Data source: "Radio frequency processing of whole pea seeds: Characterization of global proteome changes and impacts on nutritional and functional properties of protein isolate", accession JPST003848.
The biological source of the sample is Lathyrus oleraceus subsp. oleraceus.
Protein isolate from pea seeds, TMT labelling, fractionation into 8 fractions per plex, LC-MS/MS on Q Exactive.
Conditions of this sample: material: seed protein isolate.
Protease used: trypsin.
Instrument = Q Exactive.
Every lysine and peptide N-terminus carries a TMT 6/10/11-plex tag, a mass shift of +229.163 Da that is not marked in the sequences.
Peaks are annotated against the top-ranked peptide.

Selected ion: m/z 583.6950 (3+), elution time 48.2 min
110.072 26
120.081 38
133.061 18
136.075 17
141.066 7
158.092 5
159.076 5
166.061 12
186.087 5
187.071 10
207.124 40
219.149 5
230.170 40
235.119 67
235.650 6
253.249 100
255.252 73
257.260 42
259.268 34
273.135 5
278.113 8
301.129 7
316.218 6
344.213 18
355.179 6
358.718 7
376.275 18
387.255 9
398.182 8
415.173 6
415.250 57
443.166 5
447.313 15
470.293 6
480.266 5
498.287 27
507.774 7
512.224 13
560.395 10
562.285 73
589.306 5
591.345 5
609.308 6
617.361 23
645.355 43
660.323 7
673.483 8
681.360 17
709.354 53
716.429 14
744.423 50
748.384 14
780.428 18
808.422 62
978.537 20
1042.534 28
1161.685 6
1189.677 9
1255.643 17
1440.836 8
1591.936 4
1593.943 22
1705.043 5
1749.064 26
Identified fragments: 376.275 -> y1 +K | 447.313 -> y2 +A | 560.395 -> y3 +I | 673.483 -> y4 +L | 480.266 -> b2 +SY | 609.308 -> b3 +E | 1189.677 -> b8 | 748.384 -> b4-NH3 | 1161.685 -> a8 | 1749.064 -> parent | 136.075 -> imm(Y) | 230.170 -> tag ion
Rank 1: SYERPTILIAK
Estimated probability: 90%
Mods: only the fixed ones
Molecular formula: C75[13C]8H139N17[15N]2O21
Precursor error: +1.7 ppm
Intensity explained: 13%
Organism: Pisum sativum
Precursor neutral mass: 1748.063 Da